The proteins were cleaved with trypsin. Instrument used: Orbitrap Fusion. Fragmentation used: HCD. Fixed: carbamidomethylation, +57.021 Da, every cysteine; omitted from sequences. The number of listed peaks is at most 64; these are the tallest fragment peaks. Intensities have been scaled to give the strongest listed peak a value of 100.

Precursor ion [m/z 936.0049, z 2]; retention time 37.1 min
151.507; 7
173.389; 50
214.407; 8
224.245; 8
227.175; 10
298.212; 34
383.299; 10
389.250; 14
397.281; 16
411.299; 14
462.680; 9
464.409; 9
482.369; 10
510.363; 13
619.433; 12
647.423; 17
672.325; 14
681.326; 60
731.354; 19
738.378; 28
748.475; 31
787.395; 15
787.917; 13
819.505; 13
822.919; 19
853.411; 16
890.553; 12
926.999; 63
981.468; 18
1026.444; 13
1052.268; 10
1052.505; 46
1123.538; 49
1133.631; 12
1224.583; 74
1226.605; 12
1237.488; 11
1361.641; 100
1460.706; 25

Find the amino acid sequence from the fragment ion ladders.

From precursor m/z 936.0049 and charge 2+, the neutral mass comes to 1869.995 Da.

Here is the y series, read from the C-terminus and starting from water plus a proton (19.018):
y 389.250: +370.232 = a gap of unknown composition
y 738.378: +349.128 = tentatively W + Y, order unknown
y 853.411: +115.033 = D
y 981.468: +128.057 = Q
y 1052.505: +71.037 = A
y 1123.538: +71.033 = A
y 1224.583: +101.045 = T
y 1361.641: +137.058 = H
y 1460.706: +99.065 = V
Last y -> MH+ (whole peptide): 410.30 = a gap of unknown composition

Stepping through the b ions from the N-terminus, beginning from a proton (1.007):
b2 227.175: +226.168 = perhaps L/I + L/I
b3 298.212: +71.037 = A
b4 411.299: +113.087 = L/I
b5 510.363: +99.064 = V
b6 647.423: +137.060 = H
b7 748.475: +101.052 = T
b8 819.505: +71.030 = A
b9 890.553: +71.048 = A
b11 1133.631: +243.078 = tentatively D + Q, or E + N, order unknown

So far the sequence reads [gap 226.168]ALVHTAAQD[gap 349.128][gap 370.232], with masses in place of the unread parts. Each L may be isoleucine.

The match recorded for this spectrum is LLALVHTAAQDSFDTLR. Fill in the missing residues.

226.168 Da is LL, whose residues add up to 226.168.
349.128 Da is SFD, whose residues add up to 349.127.
370.232 Da is TLR, whose residues add up to 370.233.
Peptide mass: 1869.995 Da (calculated).

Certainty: secure
Ions assigned: y(12) (1361.641), y(11) (1224.583), precursor-H2O++ (926.999), y(12)++ (681.326), y(10) (1123.538), y(9) (1052.505), b(3) (298.212), b(7) (748.475), y(6) (738.378), y(13) (1460.706), y(15)++ (822.919), y(8) (981.468), b(6) (647.423), y(7) (853.411), internal LALV (397.281), y(14)++ (787.395), b(4) (411.299), y(3) (389.250), y(12)-H2O++ (672.325), b(8) (819.505), b(5) (510.363), b(11) (1133.631), b(9) (890.553), a(6) (619.433), a(5) (482.369), a(4) (383.299), b(2) (227.175)